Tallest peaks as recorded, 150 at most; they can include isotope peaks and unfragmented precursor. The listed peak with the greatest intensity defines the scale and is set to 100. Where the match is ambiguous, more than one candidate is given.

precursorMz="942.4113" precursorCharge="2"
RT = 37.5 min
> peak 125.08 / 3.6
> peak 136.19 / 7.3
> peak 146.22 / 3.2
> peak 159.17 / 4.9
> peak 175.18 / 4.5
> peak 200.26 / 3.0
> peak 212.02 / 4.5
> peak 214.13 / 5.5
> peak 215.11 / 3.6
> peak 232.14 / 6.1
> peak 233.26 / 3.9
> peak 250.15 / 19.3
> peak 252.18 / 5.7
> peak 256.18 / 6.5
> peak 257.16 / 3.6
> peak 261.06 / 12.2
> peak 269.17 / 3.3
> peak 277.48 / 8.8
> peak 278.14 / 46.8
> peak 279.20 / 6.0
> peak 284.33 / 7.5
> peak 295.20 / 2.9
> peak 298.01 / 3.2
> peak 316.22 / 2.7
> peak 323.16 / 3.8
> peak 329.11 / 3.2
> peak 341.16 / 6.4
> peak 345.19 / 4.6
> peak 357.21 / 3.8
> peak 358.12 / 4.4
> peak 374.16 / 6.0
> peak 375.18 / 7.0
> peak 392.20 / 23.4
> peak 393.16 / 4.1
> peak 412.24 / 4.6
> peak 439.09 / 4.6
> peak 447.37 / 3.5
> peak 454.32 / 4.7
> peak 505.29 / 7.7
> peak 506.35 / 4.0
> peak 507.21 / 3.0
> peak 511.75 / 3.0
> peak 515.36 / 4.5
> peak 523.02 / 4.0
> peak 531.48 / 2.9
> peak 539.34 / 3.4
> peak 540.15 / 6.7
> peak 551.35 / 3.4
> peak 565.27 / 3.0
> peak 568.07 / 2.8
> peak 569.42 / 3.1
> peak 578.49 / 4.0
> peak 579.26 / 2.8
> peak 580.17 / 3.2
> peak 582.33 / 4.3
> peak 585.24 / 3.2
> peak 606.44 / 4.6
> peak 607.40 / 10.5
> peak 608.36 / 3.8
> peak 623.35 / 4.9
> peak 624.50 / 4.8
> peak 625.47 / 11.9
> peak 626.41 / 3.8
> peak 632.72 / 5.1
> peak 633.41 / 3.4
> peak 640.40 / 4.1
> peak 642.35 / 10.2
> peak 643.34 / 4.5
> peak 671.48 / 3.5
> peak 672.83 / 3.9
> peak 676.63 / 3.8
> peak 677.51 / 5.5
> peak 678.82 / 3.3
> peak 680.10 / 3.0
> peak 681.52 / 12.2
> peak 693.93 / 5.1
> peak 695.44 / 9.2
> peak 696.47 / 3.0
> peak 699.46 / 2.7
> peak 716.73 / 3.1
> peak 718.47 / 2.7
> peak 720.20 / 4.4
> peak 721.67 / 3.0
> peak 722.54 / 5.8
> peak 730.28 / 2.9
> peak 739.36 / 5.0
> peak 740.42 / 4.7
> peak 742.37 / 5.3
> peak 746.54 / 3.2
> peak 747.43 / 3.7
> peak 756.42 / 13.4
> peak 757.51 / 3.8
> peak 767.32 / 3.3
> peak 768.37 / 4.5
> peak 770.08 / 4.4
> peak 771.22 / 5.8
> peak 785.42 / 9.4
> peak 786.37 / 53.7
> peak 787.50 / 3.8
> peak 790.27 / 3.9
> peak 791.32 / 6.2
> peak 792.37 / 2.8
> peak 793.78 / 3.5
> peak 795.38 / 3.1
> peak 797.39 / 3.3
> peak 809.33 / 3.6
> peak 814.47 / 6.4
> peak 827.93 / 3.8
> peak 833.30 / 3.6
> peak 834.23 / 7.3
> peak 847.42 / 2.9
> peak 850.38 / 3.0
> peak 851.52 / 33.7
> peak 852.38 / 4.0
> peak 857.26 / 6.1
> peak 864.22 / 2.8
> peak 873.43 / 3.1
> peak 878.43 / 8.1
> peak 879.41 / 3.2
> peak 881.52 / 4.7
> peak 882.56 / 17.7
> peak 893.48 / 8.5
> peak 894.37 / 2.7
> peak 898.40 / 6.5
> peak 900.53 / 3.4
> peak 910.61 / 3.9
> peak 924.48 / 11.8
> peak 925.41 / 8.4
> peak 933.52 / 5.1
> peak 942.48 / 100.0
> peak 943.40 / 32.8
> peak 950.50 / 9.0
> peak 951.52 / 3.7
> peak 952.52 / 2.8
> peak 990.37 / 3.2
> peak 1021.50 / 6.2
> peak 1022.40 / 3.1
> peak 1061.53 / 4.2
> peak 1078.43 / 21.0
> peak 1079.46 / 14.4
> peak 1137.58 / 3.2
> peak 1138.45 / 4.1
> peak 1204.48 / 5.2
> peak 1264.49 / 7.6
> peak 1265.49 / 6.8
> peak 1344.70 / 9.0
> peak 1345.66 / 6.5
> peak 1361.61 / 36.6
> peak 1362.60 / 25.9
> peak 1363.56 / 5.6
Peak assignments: 278.14 b2, 1361.61 y12, 392.20 b3, 1078.43 y10, 250.15 a2, 1079.46 y10 isotope, 756.42 y6, 261.06 b2-NH3, 642.35 y5, 950.50 y8, 893.48 y7, 505.29 y4, 1264.49 y11, 136.19 immonium Y, 375.18 b3-NH3, 1265.49 y11 isotope, 1021.50 y9, 232.14 y2, 374.16 b3-H2O, 214.13 y2-H2O, 933.52 precursor-H2O++, 739.36 y6-NH3, 159.17 immonium W, 345.19 y3, 643.34 y5 isotope, 175.18 y1, 1061.53 y10-NH3, 393.16 b3 isotope, 757.51 y6 isotope, 951.52 y8 isotope, 1022.40 y9 isotope, 894.37 y7 isotope
Matches: {"NYNMPWGAGHNHC(cam)LGR": "confident"}
Precursor mass error: -1.2 ppm
Share of listed intensity explained: 30%
Bond coverage: 14 of 15
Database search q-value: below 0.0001
Protein: Prostacyclin synthase (PTGIS, Q16647)
Precursor neutral mass: 1882.808 Da
Stretches of unproven order: N1-Y2

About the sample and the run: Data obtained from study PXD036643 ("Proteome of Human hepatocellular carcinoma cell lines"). The sample analysed here came from Homo sapiens. Conditions of this sample: run type: fraction series; strain: HCCLM3; material: cultured cells; health: hepatocellular carcinoma; medium: DMEM with 10% fetal bovine serum; extract: whole-cell lysate tryptic peptides, high-pH reversed-phase fractionated; fraction: 5. Digestion of the proteins employed trypsin. Measured on Q Exactive HF (HCD). MS2 resolution: low (0.5 m/z tolerance).